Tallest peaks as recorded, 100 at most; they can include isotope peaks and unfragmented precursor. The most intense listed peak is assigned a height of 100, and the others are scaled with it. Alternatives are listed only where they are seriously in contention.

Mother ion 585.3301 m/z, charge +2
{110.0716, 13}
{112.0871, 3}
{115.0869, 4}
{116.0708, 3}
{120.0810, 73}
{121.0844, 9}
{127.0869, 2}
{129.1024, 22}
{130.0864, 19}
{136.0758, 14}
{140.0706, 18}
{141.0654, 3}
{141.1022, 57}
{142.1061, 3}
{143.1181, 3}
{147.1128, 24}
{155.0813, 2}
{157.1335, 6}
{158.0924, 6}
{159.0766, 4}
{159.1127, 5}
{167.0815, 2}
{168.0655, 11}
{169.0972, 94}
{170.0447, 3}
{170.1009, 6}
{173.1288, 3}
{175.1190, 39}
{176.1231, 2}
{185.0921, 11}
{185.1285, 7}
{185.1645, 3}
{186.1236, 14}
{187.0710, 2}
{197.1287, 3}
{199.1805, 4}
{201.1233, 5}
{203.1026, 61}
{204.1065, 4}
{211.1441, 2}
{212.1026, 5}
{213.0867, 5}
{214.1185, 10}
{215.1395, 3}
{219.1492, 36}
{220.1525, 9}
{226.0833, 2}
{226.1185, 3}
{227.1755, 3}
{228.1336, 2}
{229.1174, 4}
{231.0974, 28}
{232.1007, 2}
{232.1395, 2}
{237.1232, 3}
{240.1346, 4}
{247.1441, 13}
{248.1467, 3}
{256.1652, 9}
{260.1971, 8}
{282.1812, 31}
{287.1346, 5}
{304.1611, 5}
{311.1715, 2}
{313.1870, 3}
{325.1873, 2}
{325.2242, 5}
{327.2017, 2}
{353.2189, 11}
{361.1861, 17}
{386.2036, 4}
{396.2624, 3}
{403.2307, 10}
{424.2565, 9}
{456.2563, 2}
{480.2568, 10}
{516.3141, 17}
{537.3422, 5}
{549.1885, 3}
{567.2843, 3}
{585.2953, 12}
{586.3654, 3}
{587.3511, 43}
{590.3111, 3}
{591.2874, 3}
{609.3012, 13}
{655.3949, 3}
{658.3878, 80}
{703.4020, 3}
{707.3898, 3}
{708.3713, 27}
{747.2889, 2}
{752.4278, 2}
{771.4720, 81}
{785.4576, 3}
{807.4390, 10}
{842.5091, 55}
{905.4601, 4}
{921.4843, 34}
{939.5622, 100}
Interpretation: TEPALAALVER
Confidence in the match: 99%
Chemical formula: C51H88N14O17
Precursor error: +0.4 ppm
Bonds covered: 9 of 10
Taxon: Spodoptera frugiperda
Stretches of unproven order: T1-E2
Marked peaks: 939.5622: y9, 169.0972: internal PA, 771.4720: y7, 658.3878: y6, 203.1026: a2, 141.1022: internal PA-CO, 842.5091: y8, 587.3511: y5, 175.1190: y1, 282.1812: internal PAL, 231.0974: b2, 516.3141: y4, 353.2189: internal PALA, 403.2307: y3, 424.2565: internal PALAA, 256.1652: internal ALA, 185.1285: internal AL, 158.0924: y1-NH3, 170.1009: internal PA isotope, 157.1335: internal AL-CO, 213.0867: b2-H2O, 304.1611: y2, 537.3422: internal PALAAL, 287.1346: y2-NH3, 201.1233: internal VE-CO, 229.1174: internal VE, 386.2036: y3-NH3, 204.1065: a2 isotope, 142.1061: internal PA-CO isotope, 112.0871: imm. R-NH3, 327.2017: internal ALAA, 176.1231: y1 isotope, 232.1007: b2 isotope

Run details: Organisms in this study: Spodoptera frugiperda and Trichoplusia ni. Sample conditions: strain: Sf21; material: cells; extract: tryptic peptides, high pH reversed-phase prefractionated; method: MaxQuant Andromeda peak list, HCD FTMS. Protein cleavage by trypsin. Fragments with a clear isotope pattern were recalculated as singly charged ions.